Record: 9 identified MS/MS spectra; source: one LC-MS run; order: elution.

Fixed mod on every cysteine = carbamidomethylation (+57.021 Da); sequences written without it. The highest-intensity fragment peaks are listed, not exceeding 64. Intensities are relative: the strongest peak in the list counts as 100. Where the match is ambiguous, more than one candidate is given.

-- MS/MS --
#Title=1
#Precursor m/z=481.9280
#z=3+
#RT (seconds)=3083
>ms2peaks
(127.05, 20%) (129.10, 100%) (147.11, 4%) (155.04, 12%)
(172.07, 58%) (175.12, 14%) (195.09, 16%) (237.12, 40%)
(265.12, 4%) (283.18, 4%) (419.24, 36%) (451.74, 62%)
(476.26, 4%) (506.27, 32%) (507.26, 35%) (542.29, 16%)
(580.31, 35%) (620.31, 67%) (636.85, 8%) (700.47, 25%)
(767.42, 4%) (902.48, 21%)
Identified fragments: 620.31 y_5 | 451.74 y_8^2 | 172.07 b_2 | 419.24 y_3 | 580.31 y_10^2 | 507.26 y_9-H2O^2 | 506.27 y_4 | 902.48 y_8 | 542.29 b_5 | 175.12 y_1 | 155.04 b_2-NH3 | 636.85 y_11^2 | 283.18 internal-PGK
Sequences that fit:
  GNLKEPGKNSPFR (very high, 99%)
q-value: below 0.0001
Order not shown by the fragments: G1-N2, K4-E5, P6-K8, P11-F12

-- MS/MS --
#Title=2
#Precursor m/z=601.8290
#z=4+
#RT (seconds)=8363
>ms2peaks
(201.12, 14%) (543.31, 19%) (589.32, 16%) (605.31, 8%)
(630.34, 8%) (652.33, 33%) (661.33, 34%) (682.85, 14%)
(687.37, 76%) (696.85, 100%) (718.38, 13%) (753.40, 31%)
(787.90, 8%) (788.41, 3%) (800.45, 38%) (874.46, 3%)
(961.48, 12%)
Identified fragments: 696.85 b_15^2 | 687.37 y_7 | 800.45 y_8 | 661.33 b_14^2 | 652.33 b_14-H2O^2 | 753.40 b_16^2 | 543.31 y_5 | 201.12 y_2-NH3 | 630.34 y_6
Sequences that fit:
  TGGAFLHHGVVTSGALVIGSPVEAK (high, 90%)
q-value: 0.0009
Order not shown by the fragments: T1-G14, P21-K25

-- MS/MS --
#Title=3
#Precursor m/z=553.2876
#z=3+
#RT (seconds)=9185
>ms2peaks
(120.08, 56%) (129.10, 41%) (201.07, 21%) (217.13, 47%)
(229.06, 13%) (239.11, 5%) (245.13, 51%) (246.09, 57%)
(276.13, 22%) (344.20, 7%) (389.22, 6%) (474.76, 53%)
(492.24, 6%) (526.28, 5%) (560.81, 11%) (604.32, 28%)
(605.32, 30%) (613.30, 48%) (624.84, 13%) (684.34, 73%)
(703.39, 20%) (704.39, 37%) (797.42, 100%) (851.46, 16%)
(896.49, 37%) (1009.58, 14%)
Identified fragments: 797.42 y_8 | 684.34 y_7 | 246.09 b_2 | 120.08 immonium F | 613.30 y_6 | 129.10 y_1-H2O | 896.49 y_9 | 276.13 internal-FQ | 1009.58 y_10 | 229.06 b_2-NH3 | 624.84 y_12-NH3^2 | 560.81 y_11-NH3^2 | 389.22 y_4 | 526.28 y_5
Sequences that fit:
  MNFQQLVLASHNAGK (very high, 99%)
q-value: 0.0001
Order not shown by the fragments: M1-N2, F3-Q5, N12-K15

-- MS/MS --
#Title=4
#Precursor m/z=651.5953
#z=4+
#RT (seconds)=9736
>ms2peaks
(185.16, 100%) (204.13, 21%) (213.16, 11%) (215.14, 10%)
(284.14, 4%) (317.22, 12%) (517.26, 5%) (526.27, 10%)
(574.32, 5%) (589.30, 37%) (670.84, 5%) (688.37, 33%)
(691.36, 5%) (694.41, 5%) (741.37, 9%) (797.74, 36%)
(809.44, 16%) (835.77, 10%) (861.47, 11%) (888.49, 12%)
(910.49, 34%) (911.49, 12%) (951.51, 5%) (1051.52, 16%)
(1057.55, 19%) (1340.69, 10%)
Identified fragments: 185.16 a_2 | 797.74 y_20^3 | 910.49 y_8 | 204.13 y_2 | 1057.55 y_9 | 1051.52 y_17-NH3^2 | 809.44 y_7 | 317.22 y_3 | 213.16 b_2 | 1340.69 y_11 | 694.41 y_6 | 670.84 y_11^2 | 284.14 internal-PW
Sequences that fit:
  VIASNRHDIKEPWFTDTYLLGK (high, 90%)
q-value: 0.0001
Order not shown by the fragments: V1-I2, A3-E11, P12-W13, T17-L19, G21-K22

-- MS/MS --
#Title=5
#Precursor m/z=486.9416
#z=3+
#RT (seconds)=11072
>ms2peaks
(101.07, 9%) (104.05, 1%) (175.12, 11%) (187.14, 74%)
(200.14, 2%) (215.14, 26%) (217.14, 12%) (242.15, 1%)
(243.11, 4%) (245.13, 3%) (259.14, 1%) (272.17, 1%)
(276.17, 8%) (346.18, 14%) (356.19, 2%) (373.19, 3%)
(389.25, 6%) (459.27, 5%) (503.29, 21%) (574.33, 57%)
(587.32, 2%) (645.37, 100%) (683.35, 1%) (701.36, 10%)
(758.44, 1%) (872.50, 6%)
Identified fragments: 645.37 y_6 | 187.14 a_2 | 574.33 y_5 | 215.14 b_2 | 503.29 y_4 | 346.18 b_3 | 217.14 internal-IM-CO | 175.12 y_1 | 701.36 b_6 | 101.07 immonium Q | 276.17 y_2 | 389.25 y_3 | 872.50 y_8 | 459.27 b_4 | 243.11 internal-QN | 245.13 internal-IM | 587.32 b_5 | 356.19 internal-LQN | 683.35 b_6-H2O | 104.05 immonium M | 259.14 y_2-NH3 | 242.15 internal-LQ | 758.44 y_7
Sequences that fit:
  TIMLQNIAANITR (very high, 99%)
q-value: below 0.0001
Order not shown by the fragments: T1-I2

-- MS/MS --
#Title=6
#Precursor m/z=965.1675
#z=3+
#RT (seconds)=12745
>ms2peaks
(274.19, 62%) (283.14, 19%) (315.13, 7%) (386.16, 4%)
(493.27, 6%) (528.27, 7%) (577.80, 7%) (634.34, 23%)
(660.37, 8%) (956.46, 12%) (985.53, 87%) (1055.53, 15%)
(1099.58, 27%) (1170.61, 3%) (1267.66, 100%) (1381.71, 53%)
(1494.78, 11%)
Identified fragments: 1267.66 y_12 | 985.53 y_9 | 1381.71 y_13 | 1099.58 y_10 | 634.34 y_12^2 | 283.14 internal-NPA | 1055.53 b_11 | 956.46 b_10 | 1494.78 y_14 | 660.37 y_6 | 315.13 b_3 | 493.27 y_9^2 | 386.16 b_4 | 1170.61 y_11
Sequences that fit:
  AENAATADVLVVSSAINPANPEVATALER (high, 90%)
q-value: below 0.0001
Order not shown by the fragments: A1-N3, A5-L10, V12-A15, P21-V23, A24-R29

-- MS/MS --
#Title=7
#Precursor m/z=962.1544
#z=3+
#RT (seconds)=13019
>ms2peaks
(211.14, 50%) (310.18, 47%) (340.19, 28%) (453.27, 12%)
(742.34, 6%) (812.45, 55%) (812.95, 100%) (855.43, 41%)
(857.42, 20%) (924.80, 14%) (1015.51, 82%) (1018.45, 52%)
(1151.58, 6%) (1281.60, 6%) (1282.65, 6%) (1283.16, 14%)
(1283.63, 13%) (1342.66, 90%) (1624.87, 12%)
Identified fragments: 1342.66 y_11 | 1015.51 y_17^2 | 1018.45 y_8 | 211.14 b_2 | 310.18 y_2 | 855.43 b_8 | 340.19 internal-PLE | 1283.63 b_12-H2O | 453.27 b_4
Sequences that fit:
  LPLEMDGVPYVSQLPVKPGEYFDYK (high, 90%)
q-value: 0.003
Order not shown by the fragments: L1-P2, L3-E4, M5-V8, P9-L14, P15-K17, P18-D23, Y24-K25

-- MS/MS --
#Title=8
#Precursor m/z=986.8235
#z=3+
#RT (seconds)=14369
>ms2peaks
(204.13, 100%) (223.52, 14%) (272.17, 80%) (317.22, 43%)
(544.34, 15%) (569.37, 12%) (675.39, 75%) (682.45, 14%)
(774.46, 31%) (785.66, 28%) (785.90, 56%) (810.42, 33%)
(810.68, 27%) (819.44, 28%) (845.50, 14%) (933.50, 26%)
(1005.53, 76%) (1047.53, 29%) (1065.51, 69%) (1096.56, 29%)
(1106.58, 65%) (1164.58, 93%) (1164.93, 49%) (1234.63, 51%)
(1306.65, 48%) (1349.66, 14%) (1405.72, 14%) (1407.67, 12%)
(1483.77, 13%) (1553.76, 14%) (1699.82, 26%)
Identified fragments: 204.13 y_2 | 1005.53 y_9 | 675.39 y_6 | 1106.58 y_10 | 1234.63 y_12 | 1306.65 b_12 | 317.22 y_3 | 774.46 y_7 | 544.34 y_5 | 682.45 b_6 | 1349.66 y_13 | 1405.72 b_13 | 845.50 y_8 | 1553.76 y_15 | 569.37 b_5
Sequences that fit:
  KVIIDIGYDSSDVGFDGATCAVMNIIGK (very high, 99%)
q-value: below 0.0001
Order not shown by the fragments: K1-D5, G7-D12, G14-F15, G17-A18, N24-I25, G27-K28

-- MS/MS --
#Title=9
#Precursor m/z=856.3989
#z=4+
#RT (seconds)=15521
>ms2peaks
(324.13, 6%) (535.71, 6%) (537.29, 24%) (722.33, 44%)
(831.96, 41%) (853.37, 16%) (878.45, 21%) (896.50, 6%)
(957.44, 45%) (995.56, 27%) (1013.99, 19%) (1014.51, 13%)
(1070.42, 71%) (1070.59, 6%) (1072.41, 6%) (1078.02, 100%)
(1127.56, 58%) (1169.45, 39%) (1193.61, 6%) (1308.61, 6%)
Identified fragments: 1078.02 y_19^2 | 1070.42 b_10 | 1127.56 y_20^2 | 957.44 y_16^2 | 722.33 b_7 | 537.29 y_4 | 878.45 y_7 | 1013.99 y_17^2 | 853.37 b_8 | 324.13 b_3 | 535.71 b_10^2 | 1193.61 y_10 | 1308.61 y_11
Sequences that fit:
  DAHPMAVMCGVVGALSAFYHDSLDINNPQHR (high, 90%)
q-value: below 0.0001
Order not shown by the fragments: D1-H3, P4-V7, C9-G10, G13-A14, S16-H20, S22-D24, I25-N27, P28-R31

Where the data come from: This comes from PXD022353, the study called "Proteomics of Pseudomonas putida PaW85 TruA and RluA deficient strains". The analysed material came from Pseudomonas putida KT2440. Cleaved with trypsin. Instrument = LTQ Orbitrap XL.